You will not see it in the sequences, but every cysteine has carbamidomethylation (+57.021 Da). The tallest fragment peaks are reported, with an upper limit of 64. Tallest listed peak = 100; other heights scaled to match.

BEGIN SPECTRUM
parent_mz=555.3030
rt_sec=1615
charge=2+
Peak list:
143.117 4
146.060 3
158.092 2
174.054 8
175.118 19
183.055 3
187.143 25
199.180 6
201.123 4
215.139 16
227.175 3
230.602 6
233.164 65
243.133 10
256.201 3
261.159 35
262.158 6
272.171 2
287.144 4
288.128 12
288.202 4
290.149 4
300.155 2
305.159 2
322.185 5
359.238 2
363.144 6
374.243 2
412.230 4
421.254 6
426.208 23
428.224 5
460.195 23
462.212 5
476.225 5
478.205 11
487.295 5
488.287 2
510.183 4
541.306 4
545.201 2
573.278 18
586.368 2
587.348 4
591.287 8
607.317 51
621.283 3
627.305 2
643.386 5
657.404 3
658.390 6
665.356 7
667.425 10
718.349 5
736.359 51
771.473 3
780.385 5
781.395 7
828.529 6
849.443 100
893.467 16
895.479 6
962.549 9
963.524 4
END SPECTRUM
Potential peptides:
1) FLLEGQ[Deamidated]VFR (99%)
Theoretical neutral mass: 1108.5917 Da | Matched intensity: 55% | Protein match: Probable ATP-dependent RNA helicase DHX37 (DHX37, Q8IY37) | Location: 1067-1075 | Organism: Homo sapiens | Neutral mass: 1108.591 Da
Labelled peaks: 158.092 = y1-NH3, 175.118 = y1, 199.180 = LL-CO internal, 215.139 = LE-CO internal, 227.175 = LL internal, 233.164 = a2, 243.133 = LE internal, 261.159 = b2, 300.155 = LEG internal, 305.159 = y2-NH3, 322.185 = y2, 374.243 = b3, 421.254 = y3, 607.317 = y5, 718.349 = y6-H2O, 736.359 = y6, 849.443 = y7

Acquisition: The sample was sourced from Homo sapiens. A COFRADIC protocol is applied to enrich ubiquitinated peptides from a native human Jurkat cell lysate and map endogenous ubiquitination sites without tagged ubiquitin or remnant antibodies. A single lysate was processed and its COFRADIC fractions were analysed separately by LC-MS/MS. Sample conditions: run type: fraction series; strain: Jurkat; material: cell lysate; extract: ubiquitinated peptides (COFRADIC enrichment); method: Q Exactive. For digestion, trypsin was used. Fragmentation technique: HCD.